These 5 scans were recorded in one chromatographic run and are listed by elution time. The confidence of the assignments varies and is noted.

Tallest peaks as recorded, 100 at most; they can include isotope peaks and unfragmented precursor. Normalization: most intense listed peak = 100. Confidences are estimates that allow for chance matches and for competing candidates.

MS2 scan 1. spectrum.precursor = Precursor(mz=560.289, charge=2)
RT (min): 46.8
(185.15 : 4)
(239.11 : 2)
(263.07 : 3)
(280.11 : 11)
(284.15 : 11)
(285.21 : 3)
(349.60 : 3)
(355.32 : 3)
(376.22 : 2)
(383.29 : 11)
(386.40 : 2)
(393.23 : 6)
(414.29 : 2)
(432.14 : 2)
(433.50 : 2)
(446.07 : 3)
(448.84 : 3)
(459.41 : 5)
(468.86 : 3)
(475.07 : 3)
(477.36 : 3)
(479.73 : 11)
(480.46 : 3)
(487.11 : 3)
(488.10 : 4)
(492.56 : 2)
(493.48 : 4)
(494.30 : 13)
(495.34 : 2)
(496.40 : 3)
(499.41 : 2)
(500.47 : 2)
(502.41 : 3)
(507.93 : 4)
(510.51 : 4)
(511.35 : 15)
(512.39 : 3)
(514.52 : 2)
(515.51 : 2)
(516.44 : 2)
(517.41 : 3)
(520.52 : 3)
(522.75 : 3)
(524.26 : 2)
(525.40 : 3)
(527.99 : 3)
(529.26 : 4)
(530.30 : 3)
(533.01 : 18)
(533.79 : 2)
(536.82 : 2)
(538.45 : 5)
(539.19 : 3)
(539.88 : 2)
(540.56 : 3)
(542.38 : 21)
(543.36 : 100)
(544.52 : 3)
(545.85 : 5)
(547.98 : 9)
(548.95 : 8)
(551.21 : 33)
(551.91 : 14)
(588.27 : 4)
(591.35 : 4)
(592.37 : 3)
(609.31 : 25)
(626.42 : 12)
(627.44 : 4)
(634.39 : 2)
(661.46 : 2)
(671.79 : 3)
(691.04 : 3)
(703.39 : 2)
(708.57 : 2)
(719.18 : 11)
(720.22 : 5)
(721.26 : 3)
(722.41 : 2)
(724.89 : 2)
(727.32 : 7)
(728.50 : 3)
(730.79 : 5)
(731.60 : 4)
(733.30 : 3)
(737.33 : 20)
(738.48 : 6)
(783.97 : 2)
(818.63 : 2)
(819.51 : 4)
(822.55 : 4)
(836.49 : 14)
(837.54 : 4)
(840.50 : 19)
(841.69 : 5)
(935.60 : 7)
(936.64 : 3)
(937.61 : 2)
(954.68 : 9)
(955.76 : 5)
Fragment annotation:
280.11  y2
393.23  y3
494.30  y4
609.31  y5
737.33  y6
836.49  y7
185.15  b2
284.15  b3
383.29  b4
511.35  b5
626.42  b6
840.50  b8
954.68  b9
263.07  y2-NH3
376.22  y3-NH3
822.55  b8-H2O
355.32  a4
551.21  precursor-H2O++
495.34  y4 M+1
512.39  b5 M+1
627.44  b6 M+1
738.48  y6 M+1
837.54  y7 M+1
841.69  b8 M+1
955.76  b9 M+1
Sequence: AIVVQDTLNM[Oxidation] (0.99)

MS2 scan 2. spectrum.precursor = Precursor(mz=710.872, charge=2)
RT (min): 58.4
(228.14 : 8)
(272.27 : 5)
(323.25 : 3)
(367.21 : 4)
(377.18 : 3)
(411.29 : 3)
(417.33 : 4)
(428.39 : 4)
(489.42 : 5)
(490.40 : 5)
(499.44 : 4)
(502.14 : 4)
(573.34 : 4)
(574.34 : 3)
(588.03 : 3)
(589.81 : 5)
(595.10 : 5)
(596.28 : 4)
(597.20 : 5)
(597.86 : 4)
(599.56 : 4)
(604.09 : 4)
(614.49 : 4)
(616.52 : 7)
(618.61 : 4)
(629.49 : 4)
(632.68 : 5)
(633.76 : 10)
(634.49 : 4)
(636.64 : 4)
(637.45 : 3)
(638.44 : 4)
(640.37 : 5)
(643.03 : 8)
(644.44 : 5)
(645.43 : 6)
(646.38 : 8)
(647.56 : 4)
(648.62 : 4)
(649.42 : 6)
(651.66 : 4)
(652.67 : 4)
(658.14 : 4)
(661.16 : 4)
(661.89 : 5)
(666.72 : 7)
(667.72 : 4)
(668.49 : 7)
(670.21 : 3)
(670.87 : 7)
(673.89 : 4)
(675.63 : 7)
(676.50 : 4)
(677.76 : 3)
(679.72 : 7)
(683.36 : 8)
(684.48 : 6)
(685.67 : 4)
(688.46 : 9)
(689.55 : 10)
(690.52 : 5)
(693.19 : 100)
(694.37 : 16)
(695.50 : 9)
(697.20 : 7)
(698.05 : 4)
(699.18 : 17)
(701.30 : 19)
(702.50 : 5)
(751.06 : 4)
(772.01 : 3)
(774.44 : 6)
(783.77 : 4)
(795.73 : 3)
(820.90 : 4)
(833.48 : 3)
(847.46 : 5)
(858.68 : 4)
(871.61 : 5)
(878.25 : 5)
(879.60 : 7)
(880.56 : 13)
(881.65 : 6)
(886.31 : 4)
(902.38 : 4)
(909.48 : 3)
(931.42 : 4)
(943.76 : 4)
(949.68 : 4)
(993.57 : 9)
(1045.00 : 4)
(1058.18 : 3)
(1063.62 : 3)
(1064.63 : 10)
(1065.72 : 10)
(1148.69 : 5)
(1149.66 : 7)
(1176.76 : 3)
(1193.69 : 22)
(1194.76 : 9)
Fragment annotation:
377.18  y3
880.56  y7
993.57  y8
1064.63  y9
1193.69  y10
228.14  b2
931.42  b8
411.29  b4-NH3
638.44  b6-NH3
881.65  y7 M+1
1194.76  y10 M+1
Sequence: VQEAINEFLTQ[Deamidated]K (0.75)

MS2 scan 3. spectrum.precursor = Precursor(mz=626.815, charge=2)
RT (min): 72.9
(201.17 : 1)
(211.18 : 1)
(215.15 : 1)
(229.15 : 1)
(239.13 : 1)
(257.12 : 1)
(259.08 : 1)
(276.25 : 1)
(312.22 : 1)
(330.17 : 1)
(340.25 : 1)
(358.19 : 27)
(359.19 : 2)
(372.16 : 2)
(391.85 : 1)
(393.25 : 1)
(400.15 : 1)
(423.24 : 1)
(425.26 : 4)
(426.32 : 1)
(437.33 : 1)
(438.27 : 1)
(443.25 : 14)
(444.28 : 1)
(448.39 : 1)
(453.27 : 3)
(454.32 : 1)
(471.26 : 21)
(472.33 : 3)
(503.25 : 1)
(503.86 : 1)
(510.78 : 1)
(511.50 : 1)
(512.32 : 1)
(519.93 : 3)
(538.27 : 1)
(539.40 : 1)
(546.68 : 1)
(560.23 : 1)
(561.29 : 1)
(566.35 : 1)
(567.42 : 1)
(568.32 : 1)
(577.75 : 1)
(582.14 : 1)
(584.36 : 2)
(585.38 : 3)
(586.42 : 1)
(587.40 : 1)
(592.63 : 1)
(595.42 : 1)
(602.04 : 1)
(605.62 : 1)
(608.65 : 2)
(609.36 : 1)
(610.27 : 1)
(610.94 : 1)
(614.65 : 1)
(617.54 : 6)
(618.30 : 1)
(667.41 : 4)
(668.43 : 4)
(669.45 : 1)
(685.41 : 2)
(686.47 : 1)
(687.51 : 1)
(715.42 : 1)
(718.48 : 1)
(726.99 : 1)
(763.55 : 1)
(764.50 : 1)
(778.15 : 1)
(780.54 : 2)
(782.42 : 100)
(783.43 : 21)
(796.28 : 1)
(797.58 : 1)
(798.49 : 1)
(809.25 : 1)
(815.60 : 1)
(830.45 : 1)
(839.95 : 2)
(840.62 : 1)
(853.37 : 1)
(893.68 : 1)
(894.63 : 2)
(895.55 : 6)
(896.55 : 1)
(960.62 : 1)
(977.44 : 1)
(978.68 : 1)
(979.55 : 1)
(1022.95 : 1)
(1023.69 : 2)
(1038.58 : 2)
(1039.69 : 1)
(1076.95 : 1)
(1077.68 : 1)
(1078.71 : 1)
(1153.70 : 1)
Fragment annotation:
685.41  y5
782.42  y6
895.55  y7
1038.58  y8
519.93  y8++
358.19  b3
471.26  b4
667.41  y5-H2O
668.43  y5-NH3
453.27  b4-H2O
443.25  a4
359.19  b3 M+1
454.32  b4-H2O M+1
472.33  b4 M+1
669.45  y5-NH3 M+1
686.47  y5 M+1
783.43  y6 M+1
896.55  y7 M+1
1039.69  y8 M+1
Sequence: VDE[Methyl]IPFDFTR (0.80) or VD[Methyl]EIPFDFTR (0.05)
Too few site-determining ions to place the modification firmly.

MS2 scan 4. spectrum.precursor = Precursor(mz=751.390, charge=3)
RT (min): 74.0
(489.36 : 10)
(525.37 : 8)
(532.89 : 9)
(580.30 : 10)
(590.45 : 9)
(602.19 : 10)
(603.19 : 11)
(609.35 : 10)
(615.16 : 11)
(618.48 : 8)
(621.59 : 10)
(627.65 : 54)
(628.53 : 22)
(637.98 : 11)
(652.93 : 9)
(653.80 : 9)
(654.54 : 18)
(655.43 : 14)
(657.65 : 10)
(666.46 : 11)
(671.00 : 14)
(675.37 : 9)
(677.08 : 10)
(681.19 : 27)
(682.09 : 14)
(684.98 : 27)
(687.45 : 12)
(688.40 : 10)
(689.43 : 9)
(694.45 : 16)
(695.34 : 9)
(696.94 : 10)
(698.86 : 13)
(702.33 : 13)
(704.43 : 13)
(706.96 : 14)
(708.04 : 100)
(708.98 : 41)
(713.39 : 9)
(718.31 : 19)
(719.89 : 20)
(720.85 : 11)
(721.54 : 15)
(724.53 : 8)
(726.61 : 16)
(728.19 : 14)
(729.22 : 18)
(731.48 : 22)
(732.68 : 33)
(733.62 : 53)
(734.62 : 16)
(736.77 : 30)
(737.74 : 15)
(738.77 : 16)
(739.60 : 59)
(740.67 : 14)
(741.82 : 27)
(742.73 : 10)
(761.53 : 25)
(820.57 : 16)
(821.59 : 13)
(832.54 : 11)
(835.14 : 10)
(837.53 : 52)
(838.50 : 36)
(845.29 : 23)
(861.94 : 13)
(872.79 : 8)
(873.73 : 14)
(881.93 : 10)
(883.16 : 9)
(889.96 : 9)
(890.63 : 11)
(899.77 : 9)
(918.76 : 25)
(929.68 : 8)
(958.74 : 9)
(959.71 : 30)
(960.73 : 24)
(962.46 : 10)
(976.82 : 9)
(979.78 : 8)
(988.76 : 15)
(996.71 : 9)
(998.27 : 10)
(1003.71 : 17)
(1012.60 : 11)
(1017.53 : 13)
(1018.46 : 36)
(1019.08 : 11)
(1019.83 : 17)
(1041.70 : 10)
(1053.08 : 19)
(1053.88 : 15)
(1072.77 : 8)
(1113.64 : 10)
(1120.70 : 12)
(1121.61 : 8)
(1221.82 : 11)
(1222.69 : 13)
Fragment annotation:
489.36  y5
590.45  y6
704.43  y7
761.53  y8
708.04  y14++
837.53  b7
1120.70  b10
881.93  b16++
996.71  b19++
1053.08  b20++
838.50  b7 M+1
1121.61  b10 M+1
Sequence: IYGFENIPSVQLEGNTTAGIK as its M+1 isotope (0.98)

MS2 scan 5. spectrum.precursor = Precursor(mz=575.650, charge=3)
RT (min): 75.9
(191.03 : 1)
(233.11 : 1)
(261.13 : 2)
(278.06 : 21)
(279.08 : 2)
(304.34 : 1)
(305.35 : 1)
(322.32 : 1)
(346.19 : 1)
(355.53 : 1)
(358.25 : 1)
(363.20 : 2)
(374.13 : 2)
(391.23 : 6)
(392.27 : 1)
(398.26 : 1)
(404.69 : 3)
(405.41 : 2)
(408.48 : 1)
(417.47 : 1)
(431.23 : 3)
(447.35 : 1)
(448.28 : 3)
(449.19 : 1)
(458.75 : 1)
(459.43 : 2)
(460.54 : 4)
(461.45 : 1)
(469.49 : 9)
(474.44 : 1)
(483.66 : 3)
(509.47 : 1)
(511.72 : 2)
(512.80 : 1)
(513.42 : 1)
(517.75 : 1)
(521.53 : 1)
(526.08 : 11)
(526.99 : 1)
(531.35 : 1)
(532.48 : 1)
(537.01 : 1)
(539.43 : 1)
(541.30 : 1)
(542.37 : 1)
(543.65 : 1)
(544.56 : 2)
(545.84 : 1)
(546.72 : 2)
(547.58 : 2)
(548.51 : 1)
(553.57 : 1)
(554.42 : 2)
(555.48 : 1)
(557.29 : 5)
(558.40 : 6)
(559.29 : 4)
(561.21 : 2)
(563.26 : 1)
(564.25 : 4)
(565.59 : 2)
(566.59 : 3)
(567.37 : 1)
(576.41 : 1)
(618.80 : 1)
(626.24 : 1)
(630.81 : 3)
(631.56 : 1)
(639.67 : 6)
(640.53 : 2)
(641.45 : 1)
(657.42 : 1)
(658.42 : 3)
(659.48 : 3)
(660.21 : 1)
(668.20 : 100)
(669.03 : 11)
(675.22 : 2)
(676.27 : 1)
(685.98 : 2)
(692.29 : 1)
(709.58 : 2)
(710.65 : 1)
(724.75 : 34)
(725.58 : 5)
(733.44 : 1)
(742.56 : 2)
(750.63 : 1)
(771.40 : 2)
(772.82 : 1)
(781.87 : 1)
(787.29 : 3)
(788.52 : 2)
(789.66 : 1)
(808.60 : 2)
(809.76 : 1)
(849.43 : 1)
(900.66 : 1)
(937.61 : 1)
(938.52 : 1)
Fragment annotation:
709.58  y7
404.69  y8++
469.49  y9++
526.08  y10++
639.67  y12++
668.20  y13++
724.75  y14++
278.06  b2
391.23  b3
448.28  b4
566.59  y11-H2O++
261.13  b2-NH3
431.23  b4-NH3
558.40  b5-H2O
658.42  b6-NH3
392.27  b3 M+1
710.65  y7 M+1
Sequence: M[Dioxidation]NIGQVLEVHLGLAAK (0.85)

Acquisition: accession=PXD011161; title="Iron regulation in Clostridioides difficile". In terms of species, the sample is from Clostridioides difficile 050-P50-2011. Recorded for this sample: material: cells (cytoplasmic proteome); genotype: wild type; treatment: high iron; dose: 15 µM iron; time: exponential growth phase; medium: Clostridium difficile minimal medium (CDMM). Digestion protease: trypsin. Run on LTQ Orbitrap Elite, fragmented with CID. MS2 resolution: low (0.5 m/z tolerance).